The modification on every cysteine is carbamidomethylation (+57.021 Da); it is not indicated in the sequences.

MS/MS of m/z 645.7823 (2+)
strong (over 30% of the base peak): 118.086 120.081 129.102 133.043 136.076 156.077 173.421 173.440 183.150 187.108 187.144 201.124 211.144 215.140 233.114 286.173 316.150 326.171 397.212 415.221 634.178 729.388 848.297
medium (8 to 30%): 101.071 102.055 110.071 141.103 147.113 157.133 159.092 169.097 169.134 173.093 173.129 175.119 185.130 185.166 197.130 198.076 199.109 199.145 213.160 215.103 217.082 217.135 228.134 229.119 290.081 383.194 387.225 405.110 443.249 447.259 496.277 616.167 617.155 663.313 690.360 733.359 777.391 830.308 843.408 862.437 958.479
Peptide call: TLCEDNDPIDV, tentative, 60%; alternatively TLCEDNDPLDV, speculative, 25%
These differ only by I and L, which have the same mass.
Measured neutral mass: 1289.550 Da
Labelled peaks (best match): 118.086 [y1], 233.114 [y2], 443.249 [y4], 215.140 [b2], 215.103 [y2-H2O], 197.130 [b2-H2O], 830.308 [b7-H2O], 187.144 [a2], 102.055 [E immonium], 133.043 [C(cam) immonium]

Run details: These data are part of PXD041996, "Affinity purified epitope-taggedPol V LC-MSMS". Taxonomy: Arabidopsis thaliana. Anti-FLAG affinity purification of Pol V from T87 cells, anion exchange, filter-aided urea/IAA processing, trypsin digestion; C18 nanoLC 60 min gradient, Q Exactive data-dependent top 10 HCD. Sample details: strain: T87 cell line; material: cultured cells; genotype: stably expressing 3xFLAG-10xHis-NRPE1 and GFP; extract: anti-FLAG affinity purified Pol V complex; medium: JPL3 medium. Digestion: trypsin. Acquisition details: instrument Q Exactive, fragmentation HCD.